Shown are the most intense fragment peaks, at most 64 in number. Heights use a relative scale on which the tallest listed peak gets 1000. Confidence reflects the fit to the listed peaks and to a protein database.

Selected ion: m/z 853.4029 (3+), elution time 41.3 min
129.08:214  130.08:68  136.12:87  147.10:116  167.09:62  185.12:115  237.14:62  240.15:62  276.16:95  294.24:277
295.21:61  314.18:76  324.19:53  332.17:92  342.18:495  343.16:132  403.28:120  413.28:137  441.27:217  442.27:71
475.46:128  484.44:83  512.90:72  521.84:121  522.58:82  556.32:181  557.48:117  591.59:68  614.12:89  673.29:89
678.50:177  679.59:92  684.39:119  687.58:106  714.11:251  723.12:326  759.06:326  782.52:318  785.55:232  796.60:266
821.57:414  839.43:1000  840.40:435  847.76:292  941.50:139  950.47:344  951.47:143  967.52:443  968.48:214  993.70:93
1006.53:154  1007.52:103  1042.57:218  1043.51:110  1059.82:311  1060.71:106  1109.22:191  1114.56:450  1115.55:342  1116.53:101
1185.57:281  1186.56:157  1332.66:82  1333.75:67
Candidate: FGHVDQEKTPSFAFQGGSNTEFK (prob. 99%)
Mods: none; Calculated mass: 2557.1874 Da; Bond coverage: 14 of 22; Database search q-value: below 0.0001; Protein's organism: Mus musculus
Fragment annotation:
147.10 → y_1
294.24 → y_2
782.52 → y_7
839.43 → y_8
967.52 → y_9
484.44 → y_9++
1114.56 → y_10
1185.57 → y_11
1332.66 → y_12
759.06 → y_14++
1059.82 → y_19++
1109.22 → y_20++
342.18 → b_3
441.27 → b_4
556.32 → b_5
684.39 → b_6
941.50 → b_8
1042.57 → b_9
521.84 → b_9++
614.12 → b_11++
687.58 → b_12++
723.12 → b_13++
796.60 → b_14++
129.08 → y_1-H2O
276.16 → y_2-H2O
950.47 → y_9-NH3
324.19 → b_3-H2O
512.90 → b_9-H2O++
678.50 → b_12-H2O++
714.11 → b_13-H2O++
314.18 → a_3
413.28 → a_4
847.76 → prec-H2O+++
442.27 → b_4 13C
840.40 → y_8 13C
951.47 → y_9-NH3 13C
968.48 → y_9 13C
1043.51 → b_9 13C
1115.55 → y_10 13C
1186.56 → y_11 13C
1333.75 → y_12 13C

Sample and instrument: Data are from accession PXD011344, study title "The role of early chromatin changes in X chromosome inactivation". Sample: Mus musculus. Conditions of this sample: strain: TX1072 female embryonic stem cell line or derived clone; material: embryonic stem cell nuclear extract; extract: anti-FLAG immunoprecipitation, on-bead digest. The proteins had been digested by trypsin. Which instrument and fragmentation? Orbitrap Fusion and HCD. Fragment masses are of low resolution, good to about 0.5 m/z.